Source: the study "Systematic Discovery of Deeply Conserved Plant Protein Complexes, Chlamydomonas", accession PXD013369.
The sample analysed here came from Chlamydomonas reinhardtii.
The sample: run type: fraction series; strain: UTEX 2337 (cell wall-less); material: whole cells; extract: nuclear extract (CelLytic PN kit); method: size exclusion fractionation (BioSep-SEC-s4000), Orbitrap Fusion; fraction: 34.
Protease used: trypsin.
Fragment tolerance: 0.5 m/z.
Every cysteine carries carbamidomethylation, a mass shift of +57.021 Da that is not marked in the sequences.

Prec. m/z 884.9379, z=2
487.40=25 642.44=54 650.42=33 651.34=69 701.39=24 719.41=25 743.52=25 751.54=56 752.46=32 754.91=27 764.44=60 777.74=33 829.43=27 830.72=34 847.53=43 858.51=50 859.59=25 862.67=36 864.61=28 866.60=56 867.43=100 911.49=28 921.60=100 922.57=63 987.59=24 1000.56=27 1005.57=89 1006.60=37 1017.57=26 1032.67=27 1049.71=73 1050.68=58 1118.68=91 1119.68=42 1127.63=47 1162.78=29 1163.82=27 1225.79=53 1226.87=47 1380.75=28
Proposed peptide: DYQMILFDTPGVIEK
Certainty: 0.90
Precursor mass error: -8.0 ppm
Cleavages seen: 6 of 14
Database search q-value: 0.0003
From protein: Era-type G domain-containing protein (CHLRE_02g141706v5, A0A2K3E4B6)
Residues: 205-219
Species: Chlamydomonas reinhardtii
Peaks accounted for: y6+ = 642.44, y7+ = 743.52, y8+ = 858.51, y9+ = 1005.57, y10+ = 1118.68, b5+ = 651.34, b6+ = 764.44, b7+ = 911.49, b9+ = 1127.63, b12+ = 1380.75, y9-H2O+ = 987.59, y8+ isotope = 859.59, y9+ isotope = 1006.60, y10+ isotope = 1119.68